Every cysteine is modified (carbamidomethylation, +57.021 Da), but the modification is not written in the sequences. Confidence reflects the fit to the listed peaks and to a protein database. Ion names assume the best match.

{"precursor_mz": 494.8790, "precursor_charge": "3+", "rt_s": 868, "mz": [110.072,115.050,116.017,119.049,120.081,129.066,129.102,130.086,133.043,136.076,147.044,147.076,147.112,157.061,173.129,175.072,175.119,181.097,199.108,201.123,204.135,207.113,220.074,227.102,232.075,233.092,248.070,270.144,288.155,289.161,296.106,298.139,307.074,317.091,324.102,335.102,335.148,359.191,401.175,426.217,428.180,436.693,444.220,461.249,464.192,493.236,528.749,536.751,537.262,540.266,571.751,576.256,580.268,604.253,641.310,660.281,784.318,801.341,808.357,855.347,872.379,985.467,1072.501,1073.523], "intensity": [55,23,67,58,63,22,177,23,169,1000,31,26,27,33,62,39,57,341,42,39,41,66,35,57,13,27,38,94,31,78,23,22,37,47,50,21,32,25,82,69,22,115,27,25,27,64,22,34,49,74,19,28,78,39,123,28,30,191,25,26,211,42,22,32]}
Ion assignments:
* 175.119 = y_1 +R
* 289.161 = y_2 +N
* 426.217 = y_3 +H
* 540.266 = y_4 +N
* 641.310 = y_5 +T
* 801.341 = y_6 +C
* 401.175 = y_6^2
* 872.379 = y_7 +A
* 436.693 = y_7^2
* 985.467 = y_8 +L
* 493.236 = y_8^2
* 1072.501 = y_9 +S
* 536.751 = y_9^2
* 580.268 = y_10^2 +S
* 660.281 = y_11^2 +C
* 324.102 = b_2 +YC
* 784.318 = y_6-NH3
* 855.347 = y_7-NH3
* 428.180 = y_7-NH3^2
* 571.751 = y_10-NH3^2
* 296.106 = a_2
* 147.076 = SS-CO internal
* 157.061 = SS-H2O internal
* 173.129 = SL-CO internal
* 175.072 = SS internal
* 201.123 = SL internal
* 220.074 = CS-CO internal
* 232.075 = AC internal
* 248.070 = CS internal
* 270.144 = SSL-H2O internal
* 288.155 = SSL internal
* 317.091 = CSS-H2O internal
* 335.102 = CSS internal
* 359.191 = SSLA internal
* 110.072 = imm. H
* 133.043 = imm. C(cam)
* 136.076 = imm. Y
Call: YCSSLACTNHNR
How sure: 0.99
Next best: -
Elemental formula: C58H91N21O21S2
Monoisotopic mass: 1481.6140 Da
Intensity explained: 69%
Measured neutral mass: 1481.615 Da
Order taken from the database: none

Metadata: The sample was sourced from Homo sapiens. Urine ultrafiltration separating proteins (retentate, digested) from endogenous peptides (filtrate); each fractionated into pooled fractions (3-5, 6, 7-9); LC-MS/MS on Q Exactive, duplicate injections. Sample details: material: urine; clinical group: healthy; extract: protein fraction (ultrafiltration retentate, digested); fraction: fraction 7-9; method: LC-MS/MS, Q Exactive. Fragmentation = HCD.